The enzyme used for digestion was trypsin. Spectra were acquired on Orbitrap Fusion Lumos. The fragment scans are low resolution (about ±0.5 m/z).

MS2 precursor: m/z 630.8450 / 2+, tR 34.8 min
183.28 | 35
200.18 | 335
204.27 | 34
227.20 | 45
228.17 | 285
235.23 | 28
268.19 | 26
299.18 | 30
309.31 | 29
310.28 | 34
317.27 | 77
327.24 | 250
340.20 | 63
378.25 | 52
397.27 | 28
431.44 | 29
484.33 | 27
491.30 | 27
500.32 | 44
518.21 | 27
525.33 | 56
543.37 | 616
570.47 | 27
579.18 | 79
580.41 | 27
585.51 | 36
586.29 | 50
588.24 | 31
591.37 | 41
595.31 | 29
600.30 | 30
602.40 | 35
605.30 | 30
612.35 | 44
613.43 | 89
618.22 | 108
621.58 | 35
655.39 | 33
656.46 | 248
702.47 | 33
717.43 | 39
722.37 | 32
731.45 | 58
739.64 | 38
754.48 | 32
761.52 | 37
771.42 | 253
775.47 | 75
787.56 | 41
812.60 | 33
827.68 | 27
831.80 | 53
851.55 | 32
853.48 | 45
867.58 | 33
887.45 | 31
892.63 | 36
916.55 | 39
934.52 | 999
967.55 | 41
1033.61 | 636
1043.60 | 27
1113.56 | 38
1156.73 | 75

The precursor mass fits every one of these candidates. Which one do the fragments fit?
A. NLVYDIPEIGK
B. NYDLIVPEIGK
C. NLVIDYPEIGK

A, NLVYDIPEIGK. The number of matched b and y ions is 10 for A, 4 for B and 7 for C.

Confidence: almost certain
Fragment annotation:
a2 200.18
y2 204.27
b2 228.17
b3-H2O 309.31
b3-NH3 310.28
y3 317.27
b3 327.24
y5-H2O 525.33
y5 543.37
b5-NH3 588.24
b5 605.30
y6 656.46
y7-NH3 754.48
y7 771.42
y8 934.52
y9 1033.61